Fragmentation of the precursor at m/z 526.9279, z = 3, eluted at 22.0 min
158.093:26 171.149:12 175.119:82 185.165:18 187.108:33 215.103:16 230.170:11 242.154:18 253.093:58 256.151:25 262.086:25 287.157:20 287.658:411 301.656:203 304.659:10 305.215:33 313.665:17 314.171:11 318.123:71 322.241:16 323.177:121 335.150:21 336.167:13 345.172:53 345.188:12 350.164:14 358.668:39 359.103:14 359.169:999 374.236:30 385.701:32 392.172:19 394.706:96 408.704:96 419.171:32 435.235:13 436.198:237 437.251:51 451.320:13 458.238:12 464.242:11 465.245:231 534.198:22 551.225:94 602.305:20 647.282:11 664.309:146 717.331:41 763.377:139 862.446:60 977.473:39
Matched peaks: y1 +R = 175.119 | y2 +C(cam) = 335.150 | y3 +T = 436.198 | y4 +D = 551.225 | y5 +I = 664.309 | y6 +V = 763.377 | y7 +V = 862.446 | y8 +D = 977.473 | b1 +(tmtpro)-C(cam) = 465.245 | b2 +H = 602.305 | b2++ = 301.656 | b3 +D = 717.331 | b3++ = 359.169 | b4++ +V = 408.704 | b5++ +V = 458.238 | y1-NH3 = 158.093 | y2-NH3 = 318.123 | y3-NH3 = 419.171 | y4-NH3 = 534.198 | y5-NH3 = 647.282 | b3-H2O++ = 350.164 | a1 = 437.251 | int DV-CO = 187.108 | int DV = 215.103 | int HD = 253.093 | int TC(cam) = 262.086 | int DVV = 314.171 | intact tag = 305.215
Candidate peptides:
1. (tmtpro)-C(cam)HDVVIDTC(cam)R (prob. 99%)
Mods: a TMTpro tag on the N-terminus, carbamidomethylation on C1 and carbamidomethylation on C9
Molecular formula: C58[13C]7H108N18[15N]2O21S2
Precursor neutral mass: 1577.762 Da

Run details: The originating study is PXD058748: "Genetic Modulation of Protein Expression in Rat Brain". Source species: Rattus norvegicus. Sample details: material: whole brain. The proteins were cleaved with trypsin. MS instrument: Orbitrap Fusion | fragmentation: HCD.